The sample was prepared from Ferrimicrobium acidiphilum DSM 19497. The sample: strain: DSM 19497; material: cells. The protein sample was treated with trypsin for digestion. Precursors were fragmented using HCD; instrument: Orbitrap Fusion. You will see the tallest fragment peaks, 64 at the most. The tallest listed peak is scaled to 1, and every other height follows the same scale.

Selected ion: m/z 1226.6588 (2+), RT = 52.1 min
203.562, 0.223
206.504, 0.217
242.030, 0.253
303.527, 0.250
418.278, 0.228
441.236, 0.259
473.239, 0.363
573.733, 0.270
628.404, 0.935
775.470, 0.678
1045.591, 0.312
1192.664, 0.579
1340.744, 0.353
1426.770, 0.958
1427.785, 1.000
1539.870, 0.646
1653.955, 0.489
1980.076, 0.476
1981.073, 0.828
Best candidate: VSSAQPTELLSFFAAQFPIAVTK
Probability: 0.90
Mods: none
Formula: C115H178N26O33
Monoisotopic mass: 2451.3050 Da
Mass error: -0.8 ppm
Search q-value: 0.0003
Source protein: NAD-specific glutamate dehydrogenase (gdhB, A0A0D8FYP6)
Residues: 162-184
Stretches of unproven order: V1-Q5, P6-L9, S11-F12, A14-Q16, P18-K23
Fragment annotation: 441.236: int. PTEL; 473.239: b5; 628.404: y6; 775.470: y7; 1045.591: y10; 1192.664: y11; 1426.770: y13; 1427.785: y13 13C; 1539.870: y14; 1980.076: y18; 1981.073: y18 13C